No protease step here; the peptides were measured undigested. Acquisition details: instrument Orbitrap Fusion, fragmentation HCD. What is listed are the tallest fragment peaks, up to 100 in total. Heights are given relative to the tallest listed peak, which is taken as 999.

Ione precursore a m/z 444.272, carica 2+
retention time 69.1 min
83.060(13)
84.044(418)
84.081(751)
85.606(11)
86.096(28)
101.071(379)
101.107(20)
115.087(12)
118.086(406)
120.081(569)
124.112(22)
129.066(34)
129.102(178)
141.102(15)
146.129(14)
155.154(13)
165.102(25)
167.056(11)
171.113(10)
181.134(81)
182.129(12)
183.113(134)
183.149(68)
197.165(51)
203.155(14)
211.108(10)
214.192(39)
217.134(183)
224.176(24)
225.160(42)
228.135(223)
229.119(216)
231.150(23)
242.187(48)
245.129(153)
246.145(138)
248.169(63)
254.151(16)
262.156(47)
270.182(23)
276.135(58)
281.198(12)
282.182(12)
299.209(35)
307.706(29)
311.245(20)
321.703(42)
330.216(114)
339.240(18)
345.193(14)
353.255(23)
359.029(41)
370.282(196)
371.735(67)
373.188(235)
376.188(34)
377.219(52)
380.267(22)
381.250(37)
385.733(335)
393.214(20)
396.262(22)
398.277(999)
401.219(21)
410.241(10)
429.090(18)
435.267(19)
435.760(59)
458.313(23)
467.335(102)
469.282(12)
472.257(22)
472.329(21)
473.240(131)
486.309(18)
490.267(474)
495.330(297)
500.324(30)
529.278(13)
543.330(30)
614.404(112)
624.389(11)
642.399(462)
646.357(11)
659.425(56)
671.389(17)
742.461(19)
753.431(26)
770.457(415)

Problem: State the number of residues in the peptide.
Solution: Peptide length = 8 residues.

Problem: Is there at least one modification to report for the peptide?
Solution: None to report.

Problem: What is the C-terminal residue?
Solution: V, that is, valine.

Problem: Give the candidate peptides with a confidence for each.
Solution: KLGVPFQV (prob. 0.99)

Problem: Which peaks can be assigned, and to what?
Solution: b4 = 398.277, Imm-K-NH3 = 84.081, Imm-F = 120.081, y4 = 490.267, b6 = 642.399, Imm-Q-NH3 = 84.044, b7 = 770.457, y1 = 118.086, Imm-Q = 101.071, b7++ = 385.733, b5 = 495.330, internal PFQ = 373.188, y2-H2O = 228.135, y2-NH3 = 229.119, a4 = 370.282, internal PF-CO = 217.134, internal PF = 245.129, y2 = 246.145, y4-NH3 = 473.240, a6 = 614.404, a5 = 467.335, b5++ = 248.169, parent-NH3++ = 435.760, internal FQ = 276.135, b7-NH3++ = 377.219, b2 = 242.187, b2-NH3 = 225.160, b6++ = 321.703, a2 = 214.192, b4-NH3 = 381.250, b3 = 299.209, y3-NH3 = 376.188, Imm-L/I = 86.096, b7-NH3 = 753.431, b2-H2O = 224.176, internal LGV = 270.182, y4-H2O = 472.257, b4-H2O = 380.267, internal GVPF = 401.219, a1 = 101.107, y3 = 393.214, parent-H2O++ = 435.267, a7 = 742.461, internal GVP = 254.151, b3-H2O = 281.198, b3-NH3 = 282.182, y6 = 646.357, b6-H2O = 624.389, internal LG = 171.113

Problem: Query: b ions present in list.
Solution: b2, b3, b4, b5, b6 and b7.

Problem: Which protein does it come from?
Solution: Bifunctional polynucleotide phosphatase/kinase (PNKP, Q96T60), residues 242 to 249.